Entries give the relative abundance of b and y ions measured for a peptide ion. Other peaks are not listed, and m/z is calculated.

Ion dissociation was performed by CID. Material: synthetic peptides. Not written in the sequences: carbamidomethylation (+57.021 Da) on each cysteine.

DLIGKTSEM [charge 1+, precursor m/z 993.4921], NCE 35
- 342.202 (11) [b3+],
- 366.133 (2) [y3+],
- 399.224 (13) [b4+],
- 467.181 (7) [y4+],
- 527.319 (13) [b5+],
- 595.276 (20) [y5+],
- 628.366 (54) [b6+],
- 652.297 (81) [y6+],
- 715.398 (24) [b7+],
- 765.381 (38) [y7+],
- 844.441 (100) [b8+],
- 878.465 (53) [y8+]

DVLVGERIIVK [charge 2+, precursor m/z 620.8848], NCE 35
- 215.103 (29) [b2+],
- 246.181 (19) [y2+],
- 328.187 (36) [b3+],
- 359.265 (6) [y3+],
- 385.214 (5) [b7++],
- 407.761 (4) [y7++],
- 427.255 (10) [b4+],
- 441.756 (2) [b8++],
- 457.295 (29) [y8++],
- 472.349 (4) [y4+],
- 484.277 (5) [b5+],
- 498.298 (5) [b9++],
- 513.837 (57) [y9++],
- 547.832 (2) [b10++],
- 563.371 (85) [y10++],
- 613.319 (4) [b6+],
- 628.450 (14) [y5+],
- 757.493 (8) [y6+],
- 769.420 (12) [b7+],
- 814.515 (100) [y7+],
- 882.504 (27) [b8+],
- 913.583 (47) [y8+],
- 995.588 (77) [b9+],
- 1026.667 (20) [y9+],
- 1094.657 (69) [b10+]

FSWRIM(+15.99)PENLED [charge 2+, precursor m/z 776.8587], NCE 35
- 263.087 (2) [y2+],
- 376.171 (3) [y3+],
- 490.214 (3) [y4+],
- 532.255 (1) [b8++],
- 566.769 (3) [y9++],
- 577.288 (5) [b4+],
- 589.277 (6) [b9++],
- 619.257 (1) [y5+],
- 645.819 (26) [b10++],
- 659.808 (5) [y10++],
- 690.372 (12) [b5+],
- 703.324 (2) [y11++],
- 710.340 (95) [b11++],
- 716.310 (83) [y6+],
- 837.408 (100) [b6+],
- 863.345 (8) [y7+],
- 976.429 (4) [y8+],
- 1063.503 (9) [b8+],
- 1132.530 (3) [y9+],
- 1177.546 (10) [b9+],
- 1290.630 (12) [b10+],
- 1318.610 (1) [y10+]

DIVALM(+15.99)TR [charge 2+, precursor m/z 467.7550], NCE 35
- 175.119 (6) [y1+],
- 229.118 (55) [b2+],
- 276.167 (14) [y2+],
- 304.165 (1) [y5++],
- 328.187 (42) [b3+],
- 353.699 (42) [y6++],
- 399.224 (28) [b4+],
- 410.241 (3) [y7++],
- 423.202 (25) [y3+],
- 512.308 (15) [b5+],
- 536.286 (44) [y4+],
- 607.323 (80) [y5+],
- 659.343 (10) [b6+],
- 706.392 (100) [y6+],
- 760.391 (5) [b7+]

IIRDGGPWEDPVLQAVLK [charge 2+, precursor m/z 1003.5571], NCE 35
- 359.265 (2) [y3+],
- 383.277 (1) [b3+],
- 430.302 (4) [y4+],
- 491.800 (1) [y9++],
- 498.303 (10) [b4+],
- 555.325 (1) [b5+],
- 558.361 (2) [y5+],
- 612.346 (2) [b6+],
- 618.804 (1) [b11++],
- 668.338 (2) [b12++],
- 671.445 (4) [y6+],
- 724.880 (2) [b13++],
- 754.909 (2) [y14++],
- 770.513 (1) [y7+],
- 788.910 (5) [b14++],
- 812.422 (2) [y15++],
- 824.428 (17) [b15++],
- 867.566 (70) [y8+],
- 873.962 (8) [b16++],
- 890.473 (3) [y16++],
- 895.478 (6) [b8+],
- 930.504 (4) [b17++],
- 947.015 (2) [y17++],
- 982.593 (17) [y9+],
- 1024.521 (13) [b9+],
- 1111.636 (2) [y10+],
- 1139.548 (100) [b10+],
- 1236.601 (2) [b11+],
- 1335.669 (13) [b12+],
- 1394.768 (2) [y12+],
- 1448.753 (9) [b13+],
- 1451.789 (1) [y13+],
- 1508.811 (12) [y14+],
- 1576.812 (8) [b14+],
- 1623.838 (2) [y15+],
- 1647.849 (7) [b15+],
- 1746.917 (17) [b16+],
- 1860.001 (5) [b17+]

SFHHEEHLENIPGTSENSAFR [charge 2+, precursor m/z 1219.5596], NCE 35
- 372.167 (1) [b3+],
- 509.226 (2) [b4+],
- 594.299 (4) [y5+],
- 638.268 (4) [b5+],
- 723.342 (1) [y6+],
- 767.311 (7) [b6+],
- 767.878 (2) [y14++],
- 810.374 (4) [y7+],
- 904.370 (10) [b7+],
- 911.422 (2) [y8+],
- 922.914 (1) [b16++],
- 968.443 (5) [y9+],
- 1017.454 (14) [b8+],
- 1033.980 (15) [y18++],
- 1065.496 (100) [y10+],
- 1102.509 (18) [y19++],
- 1146.496 (13) [b9+],
- 1176.044 (3) [y20++],
- 1178.580 (12) [y11+],
- 1260.539 (18) [b10+],
- 1292.623 (15) [y12+],
- 1373.623 (60) [b11+],
- 1421.666 (17) [y13+],
- 1470.676 (2) [b12+],
- 1527.698 (1) [b13+],
- 1534.750 (11) [y14+],
- 1671.808 (12) [y15+],
- 1800.851 (8) [y16+],
- 1844.820 (2) [b16+],
- 1929.894 (4) [y17+]

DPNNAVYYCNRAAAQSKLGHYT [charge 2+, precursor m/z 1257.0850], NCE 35
- 805.420 (1) [y7+],
- 1001.484 (1) [y17++],
- 1004.516 (2) [y9+],
- 1037.002 (1) [y18++],
- 1094.024 (2) [y19++],
- 1116.024 (4) [b20++],
- 1151.045 (4) [y20++],
- 1197.556 (8) [b21++],
- 1199.572 (100) [y21++],
- 1509.654 (1) [b13+],
- 1576.765 (2) [y14+],
- 1708.750 (2) [b15+],
- 1739.828 (2) [y15+],
- 1902.892 (2) [y16+],
- 1923.877 (1) [b17+]